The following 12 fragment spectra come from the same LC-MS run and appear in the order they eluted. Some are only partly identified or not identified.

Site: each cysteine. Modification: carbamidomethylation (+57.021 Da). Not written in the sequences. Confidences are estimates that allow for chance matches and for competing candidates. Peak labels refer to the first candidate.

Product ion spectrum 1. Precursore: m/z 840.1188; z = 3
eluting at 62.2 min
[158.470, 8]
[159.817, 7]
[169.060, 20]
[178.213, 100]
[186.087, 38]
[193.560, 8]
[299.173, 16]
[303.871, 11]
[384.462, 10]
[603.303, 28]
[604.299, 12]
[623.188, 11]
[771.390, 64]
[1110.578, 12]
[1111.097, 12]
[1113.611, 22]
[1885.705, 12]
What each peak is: 603.30 (y5); 771.39 (y7); 1113.61 (y10); 186.09 (b2); 299.17 (b3); 169.06 (b2-17)
Possible sequences:
- GQLTCNKFDLKVTIKPAPETEK with an M+1 precursor (0.55)
- other (0.45)

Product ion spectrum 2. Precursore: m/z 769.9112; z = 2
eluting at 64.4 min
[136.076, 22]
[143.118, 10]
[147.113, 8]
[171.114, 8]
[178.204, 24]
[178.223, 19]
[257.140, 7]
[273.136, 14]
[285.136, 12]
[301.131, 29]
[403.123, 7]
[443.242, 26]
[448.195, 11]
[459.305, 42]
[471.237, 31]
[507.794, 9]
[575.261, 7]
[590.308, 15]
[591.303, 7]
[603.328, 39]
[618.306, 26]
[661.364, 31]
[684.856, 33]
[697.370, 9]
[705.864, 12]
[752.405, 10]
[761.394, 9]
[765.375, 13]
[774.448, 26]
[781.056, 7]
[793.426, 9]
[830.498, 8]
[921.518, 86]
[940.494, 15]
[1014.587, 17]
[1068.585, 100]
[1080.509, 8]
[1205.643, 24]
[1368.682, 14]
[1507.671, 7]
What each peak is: 147.11 (y1); 459.31 (y4); 661.36 (y6); 774.45 (y7); 921.52 (y8); 1068.59 (y9); 1205.64 (y10); 603.33 (y10^2+); 684.86 (y11^2+); 171.11 (b2); 471.24 (b4); 618.31 (b5); 765.38 (b6); 1080.51 (b9); 143.12 (a2); 443.24 (a4); 590.31 (a5); 761.39 (prec-17^2+); 257.14 (internal-HF-28); 273.14 (internal-YH-28); 285.14 (internal-HF); 301.13 (internal-YH); 136.08 (Imm-Y)
Possible sequences:
- AVYHFFISDGVRK (0.99)

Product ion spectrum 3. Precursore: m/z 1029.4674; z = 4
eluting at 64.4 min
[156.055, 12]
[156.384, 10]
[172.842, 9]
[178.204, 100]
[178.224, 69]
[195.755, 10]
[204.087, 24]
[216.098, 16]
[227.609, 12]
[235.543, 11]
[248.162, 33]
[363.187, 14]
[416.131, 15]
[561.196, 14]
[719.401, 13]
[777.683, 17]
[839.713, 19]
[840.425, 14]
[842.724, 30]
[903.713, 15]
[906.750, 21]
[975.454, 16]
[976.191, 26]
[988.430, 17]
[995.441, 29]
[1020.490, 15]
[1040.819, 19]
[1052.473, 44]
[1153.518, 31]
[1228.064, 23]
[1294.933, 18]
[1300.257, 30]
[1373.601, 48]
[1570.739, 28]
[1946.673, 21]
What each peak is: 248.16 (y2); 363.19 (y3); 995.44 (y8); 1052.47 (y9); 1373.60 (y12); 906.75 (y23^3+); 216.10 (b2); 1153.52 (b10); 975.45 (b9-18)
Possible sequences:
- TNPCLHGGRCLEVEGHRLCHCPVGYTGPFCDLDTK with an M+2 precursor (0.60)
- other (0.40)

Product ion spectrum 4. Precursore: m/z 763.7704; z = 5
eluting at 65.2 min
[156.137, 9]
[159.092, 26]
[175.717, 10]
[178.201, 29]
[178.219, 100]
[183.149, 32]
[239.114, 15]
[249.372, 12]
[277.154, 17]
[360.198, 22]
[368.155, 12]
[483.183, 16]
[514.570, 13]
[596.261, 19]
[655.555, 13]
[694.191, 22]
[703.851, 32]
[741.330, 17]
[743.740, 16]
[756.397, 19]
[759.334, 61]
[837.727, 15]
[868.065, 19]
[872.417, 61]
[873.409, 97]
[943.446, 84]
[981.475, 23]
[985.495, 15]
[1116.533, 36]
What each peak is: 360.20 (y3); 756.40 (y7); 703.85 (y12^2+); 873.41 (y22^3+); 943.45 (y24^3+); 239.11 (b2); 368.16 (b3); 483.18 (b4); 596.26 (b5); 759.33 (b6); 872.42 (b7); 985.50 (b8); 277.15 (internal-LY)
Possible sequences:
- THEDLYIIPIPNCDRNGNFHPKQCHPALDGQR with an M+2 precursor (0.85)
- other (0.15)

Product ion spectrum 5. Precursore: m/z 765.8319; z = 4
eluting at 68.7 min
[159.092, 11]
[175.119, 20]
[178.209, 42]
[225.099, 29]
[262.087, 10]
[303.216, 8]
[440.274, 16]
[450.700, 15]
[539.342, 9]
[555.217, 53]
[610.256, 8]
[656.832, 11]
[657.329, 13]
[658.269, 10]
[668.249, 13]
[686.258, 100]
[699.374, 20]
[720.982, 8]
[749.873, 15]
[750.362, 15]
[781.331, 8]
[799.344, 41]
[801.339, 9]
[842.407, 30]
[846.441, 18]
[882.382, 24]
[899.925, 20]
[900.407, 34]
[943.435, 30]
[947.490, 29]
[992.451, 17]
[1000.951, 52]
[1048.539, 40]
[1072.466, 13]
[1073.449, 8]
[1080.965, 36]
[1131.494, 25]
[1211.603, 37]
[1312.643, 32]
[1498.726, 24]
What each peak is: 175.12 (y1); 303.22 (y2); 440.27 (y3); 539.34 (y4); 699.37 (y5); 846.44 (y6); 947.49 (y7); 1048.54 (y8); 1211.60 (y9); 1312.64 (y10); 656.83 (y10^2+); 1498.73 (y11); 749.87 (y11^2+); 842.41 (y13^2+); 899.93 (y14^2+); 943.44 (y15^2+); 1000.95 (y16^2+); 1080.97 (y17^2+); 720.98 (y17^3+); 1131.49 (y18^2+); 225.10 (b2); 555.22 (b5); 686.26 (b6); 799.34 (b7); 450.70 (b8^2+); 1072.47 (y17-17^2+); 668.25 (b6-18); 781.33 (b7-18); 882.38 (b8-18); 262.09 (internal-TC); 159.09 (Imm-W); 657.33 (y10^2+ isotope)
Possible sequences:
- SHSDQMLTCN[Deamidated]SDGQWTYTTFCVHKR (0.98)

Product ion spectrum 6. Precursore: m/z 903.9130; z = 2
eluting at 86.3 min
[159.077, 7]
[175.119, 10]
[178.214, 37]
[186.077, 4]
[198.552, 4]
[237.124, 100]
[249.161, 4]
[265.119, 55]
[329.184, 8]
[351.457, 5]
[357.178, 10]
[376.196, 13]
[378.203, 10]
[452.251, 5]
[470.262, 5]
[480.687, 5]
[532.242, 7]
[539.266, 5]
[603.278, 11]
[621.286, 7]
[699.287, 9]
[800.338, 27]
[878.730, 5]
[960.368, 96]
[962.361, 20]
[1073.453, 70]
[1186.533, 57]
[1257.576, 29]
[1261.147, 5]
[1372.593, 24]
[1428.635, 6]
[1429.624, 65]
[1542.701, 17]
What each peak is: 175.12 (y1); 376.20 (y4); 539.27 (y5); 699.29 (y6); 800.34 (y7); 960.37 (y8); 480.69 (y8^2+); 1073.45 (y9); 1186.53 (y10); 1257.58 (y11); 1372.59 (y12); 1429.62 (y13); 1542.70 (y14); 265.12 (b2); 378.20 (b3); 621.29 (b6); 532.24 (b5-18); 603.28 (b6-18); 237.12 (a2); 357.18 (internal-LGN[Deamidated]A)
Possible sequences:
- TYLGN[Deamidated]ALICTCYGGSR (0.99)

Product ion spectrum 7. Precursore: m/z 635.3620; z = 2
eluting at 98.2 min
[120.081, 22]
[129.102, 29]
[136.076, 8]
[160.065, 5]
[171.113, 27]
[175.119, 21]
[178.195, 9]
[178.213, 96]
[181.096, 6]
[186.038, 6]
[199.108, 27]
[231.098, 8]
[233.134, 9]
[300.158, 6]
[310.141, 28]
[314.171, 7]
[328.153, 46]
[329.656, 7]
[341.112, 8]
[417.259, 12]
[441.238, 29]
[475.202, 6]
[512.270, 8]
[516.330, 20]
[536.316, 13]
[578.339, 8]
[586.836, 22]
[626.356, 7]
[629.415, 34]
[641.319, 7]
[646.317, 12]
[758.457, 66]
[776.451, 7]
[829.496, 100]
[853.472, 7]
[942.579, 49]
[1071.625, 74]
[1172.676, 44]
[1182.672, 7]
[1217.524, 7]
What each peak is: 175.12 (y1); 417.26 (y3); 516.33 (y4); 629.42 (y5); 758.46 (y6); 829.50 (y7); 942.58 (y8); 1071.63 (y9); 536.32 (y9^2+); 1172.68 (y10); 586.84 (y10^2+); 199.11 (b2); 328.15 (b3); 441.24 (b4); 512.27 (b5); 641.32 (b6); 853.47 (b8); 181.10 (b2-18); 310.14 (b3-18); 171.11 (a2); 300.16 (a3); 626.36 (prec-18^2+); 231.10 (internal-TE); 314.17 (internal-ELA)
Possible sequences:
- PTELAELVNKR (0.99)

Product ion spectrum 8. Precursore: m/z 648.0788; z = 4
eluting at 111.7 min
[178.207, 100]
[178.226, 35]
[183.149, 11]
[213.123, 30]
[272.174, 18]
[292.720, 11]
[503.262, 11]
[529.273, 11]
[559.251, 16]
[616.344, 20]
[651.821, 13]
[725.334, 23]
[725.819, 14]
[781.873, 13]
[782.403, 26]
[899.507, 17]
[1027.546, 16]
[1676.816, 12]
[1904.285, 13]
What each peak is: 272.17 (y2); 529.27 (y5); 651.82 (y12^2+); 725.33 (y13^2+); 781.87 (y14^2+); 503.26 (b4); 616.34 (b5); 899.51 (b8); 1027.55 (b9)
Possible sequences:
- KYNPIPSVQLM[Oxidation]GN[Deamidated]GFHFLAGEPR (0.75)
- other (0.25)

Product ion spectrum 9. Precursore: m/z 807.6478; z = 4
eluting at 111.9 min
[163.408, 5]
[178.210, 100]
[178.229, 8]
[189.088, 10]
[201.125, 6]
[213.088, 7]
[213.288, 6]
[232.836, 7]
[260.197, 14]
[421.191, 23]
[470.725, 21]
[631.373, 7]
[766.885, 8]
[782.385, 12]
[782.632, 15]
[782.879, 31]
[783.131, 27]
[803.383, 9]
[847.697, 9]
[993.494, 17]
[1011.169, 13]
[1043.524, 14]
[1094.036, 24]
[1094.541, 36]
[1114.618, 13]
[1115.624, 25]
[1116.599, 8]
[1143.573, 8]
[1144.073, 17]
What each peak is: 260.20 (y2); 1043.52 (y17^2+); 1094.04 (y18^2+); 1143.57 (y19^2+); 782.39 (y26^4+); 803.38 (b7); 470.73 (b8^2+); 782.63 (y26^4+ isotope); 782.88 (y26^4+ 2nd isotope); 783.13 (y26^4+ 3rd isotope); 1094.54 (y18^2+ isotope); 1144.07 (y19^2+ isotope)
Possible sequences:
- VPM[Oxidation]MSLQHVTTPYFRDEELSCTVVELK with an M+2 precursor (0.30)
- VPMM[Oxidation]SLQHVTTPYFRDEELSCTVVELK with an M+2 precursor (0.25)
- other (0.45)
The doubt is over which residue is modified.

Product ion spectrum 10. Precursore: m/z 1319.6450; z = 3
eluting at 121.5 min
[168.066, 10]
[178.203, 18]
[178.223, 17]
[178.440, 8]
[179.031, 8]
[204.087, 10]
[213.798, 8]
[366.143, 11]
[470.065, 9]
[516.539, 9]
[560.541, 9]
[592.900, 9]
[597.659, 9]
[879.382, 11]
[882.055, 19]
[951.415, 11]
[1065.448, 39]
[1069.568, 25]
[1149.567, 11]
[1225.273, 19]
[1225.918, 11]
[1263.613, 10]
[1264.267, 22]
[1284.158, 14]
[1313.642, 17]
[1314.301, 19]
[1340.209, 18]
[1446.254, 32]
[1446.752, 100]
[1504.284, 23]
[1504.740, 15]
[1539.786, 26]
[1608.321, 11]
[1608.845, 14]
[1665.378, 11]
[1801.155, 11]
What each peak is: 1069.57 (y18^2+); 1149.57 (y19^2+); 1284.16 (y22^2+); 1446.75 (y25^2+); 1504.28 (y26^2+); 1539.79 (y27^2+); 1608.32 (y28^2+); 1225.27 (y33^3+); 1263.61 (y34^3+); 879.38 (b9); 1065.45 (b11); 1313.64 (prec-18^3+)
Possible sequences:
- APDAGGCLHADPDLGVLCPTGCQLQEALLQ[Deamidated]QERPIR (0.15)
- APDAGGCLHADPDLGVLCPTGCQLQEALLQQ[Deamidated]ERPIR (0.15)
- APDAGGCLHADPDLGVLCPTGCQLQ[Deamidated]EALLQQERPIR (0.15)
- APDAGGCLHADPDLGVLCPTGCQ[Deamidated]LQEALLQQERPIR (0.15)
- other (0.40)
The doubt is over which residue is modified.

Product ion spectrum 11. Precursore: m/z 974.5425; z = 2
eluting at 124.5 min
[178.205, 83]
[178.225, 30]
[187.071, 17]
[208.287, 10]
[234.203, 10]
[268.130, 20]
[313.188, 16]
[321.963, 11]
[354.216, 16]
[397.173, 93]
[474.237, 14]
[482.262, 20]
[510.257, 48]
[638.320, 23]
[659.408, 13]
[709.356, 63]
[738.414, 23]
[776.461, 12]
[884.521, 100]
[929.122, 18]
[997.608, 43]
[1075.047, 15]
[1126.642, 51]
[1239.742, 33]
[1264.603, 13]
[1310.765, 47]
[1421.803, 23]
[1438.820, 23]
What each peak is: 659.41 (y6); 884.52 (y8); 997.61 (y9); 1126.64 (y10); 1239.74 (y11); 1310.77 (y12); 1438.82 (y13); 776.46 (y14^2+); 268.13 (b3); 397.17 (b4); 510.26 (b5); 638.32 (b6); 709.36 (b7); 1421.80 (y13-17); 482.26 (a5); 187.07 (internal-GE); 313.19 (internal-IQA); 354.22 (internal-PQK)
Possible sequences:
- LN[Ammonia-loss]GEIQALELPQKAEALK (0.70)
- other (0.30)

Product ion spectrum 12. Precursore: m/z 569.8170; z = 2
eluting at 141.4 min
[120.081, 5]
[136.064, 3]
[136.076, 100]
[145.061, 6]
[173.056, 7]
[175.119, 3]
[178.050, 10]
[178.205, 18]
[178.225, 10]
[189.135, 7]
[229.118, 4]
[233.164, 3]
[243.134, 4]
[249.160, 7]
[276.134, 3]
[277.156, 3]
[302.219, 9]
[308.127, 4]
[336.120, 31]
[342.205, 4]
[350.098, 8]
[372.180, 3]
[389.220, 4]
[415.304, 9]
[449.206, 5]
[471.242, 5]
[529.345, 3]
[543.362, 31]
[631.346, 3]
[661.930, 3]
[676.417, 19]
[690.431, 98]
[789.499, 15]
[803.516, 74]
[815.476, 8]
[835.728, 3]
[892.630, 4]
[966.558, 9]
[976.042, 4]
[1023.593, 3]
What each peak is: 189.14 (y1); 302.22 (y2); 415.30 (y3); 543.36 (y4); 690.43 (y5); 803.52 (y6); 1023.59 (y8); 173.06 (b2); 336.12 (b3); 449.21 (b4); 145.06 (a2); 308.13 (a3); 249.16 (internal-YL-28); 276.13 (internal-FQ); 277.16 (internal-YL); 389.22 (internal-LFQ); 120.08 (Imm-F); 136.08 (Imm-Y)
Possible sequences:
- DGYLFQLLR[Methyl] (0.90)

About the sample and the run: The sample under study is from Macaca mulatta. Aged female rhesus monkeys received a cortical injury to the hand area of primary motor cortex and were given intravenous vehicle (PBS) or mesenchymal stromal cell-derived extracellular vesicles; brain tissue, CSF and plasma proteomes were profiled over time. These runs are depleted plasma collected 14 days after injury, before the second infusion, from six monkeys. Conditions of this sample: material: depleted plasma; health: cortical injury of primary motor cortex; time: 14 days after injury (before second infusion). Protein cleavage by trypsin. Acquisition details: instrument Orbitrap Fusion Lumos, fragmentation HCD.